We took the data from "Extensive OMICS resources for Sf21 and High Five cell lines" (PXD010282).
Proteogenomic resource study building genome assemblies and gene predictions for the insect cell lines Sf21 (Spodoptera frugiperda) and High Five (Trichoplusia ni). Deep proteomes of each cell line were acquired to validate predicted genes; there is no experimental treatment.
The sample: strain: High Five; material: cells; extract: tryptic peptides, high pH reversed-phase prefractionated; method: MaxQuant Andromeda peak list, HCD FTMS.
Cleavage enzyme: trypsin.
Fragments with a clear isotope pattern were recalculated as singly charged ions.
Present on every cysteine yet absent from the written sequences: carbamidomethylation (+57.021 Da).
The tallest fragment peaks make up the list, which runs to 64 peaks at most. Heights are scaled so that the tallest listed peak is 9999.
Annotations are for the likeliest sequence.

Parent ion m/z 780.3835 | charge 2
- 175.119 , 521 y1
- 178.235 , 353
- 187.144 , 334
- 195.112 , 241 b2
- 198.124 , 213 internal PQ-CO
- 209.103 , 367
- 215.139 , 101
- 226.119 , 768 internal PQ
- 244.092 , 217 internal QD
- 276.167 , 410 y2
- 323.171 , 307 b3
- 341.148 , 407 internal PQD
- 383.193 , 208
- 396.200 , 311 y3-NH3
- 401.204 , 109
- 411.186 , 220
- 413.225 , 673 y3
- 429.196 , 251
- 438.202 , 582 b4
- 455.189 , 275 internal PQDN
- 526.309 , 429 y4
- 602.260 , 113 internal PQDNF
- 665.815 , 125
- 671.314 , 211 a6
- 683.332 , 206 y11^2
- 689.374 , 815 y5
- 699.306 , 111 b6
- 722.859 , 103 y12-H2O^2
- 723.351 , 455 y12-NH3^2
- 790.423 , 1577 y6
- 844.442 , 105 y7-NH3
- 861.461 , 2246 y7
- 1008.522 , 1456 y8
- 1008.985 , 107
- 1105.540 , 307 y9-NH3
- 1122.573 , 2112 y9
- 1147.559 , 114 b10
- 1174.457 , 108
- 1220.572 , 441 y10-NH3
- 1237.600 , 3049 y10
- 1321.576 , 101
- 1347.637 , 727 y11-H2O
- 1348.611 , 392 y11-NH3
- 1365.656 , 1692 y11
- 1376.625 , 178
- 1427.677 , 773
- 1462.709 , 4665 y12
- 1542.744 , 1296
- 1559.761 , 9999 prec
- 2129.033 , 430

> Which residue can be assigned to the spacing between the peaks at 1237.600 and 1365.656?
Between the peaks lies a gap of 128.056, matching glutamine (Q), for which the residue mass is 128.059.

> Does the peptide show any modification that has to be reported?
None.

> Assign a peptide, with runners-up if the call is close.
PPQDNFATYLHTR (0.99)

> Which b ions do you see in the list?
b2, b3, b4, b6 and b10.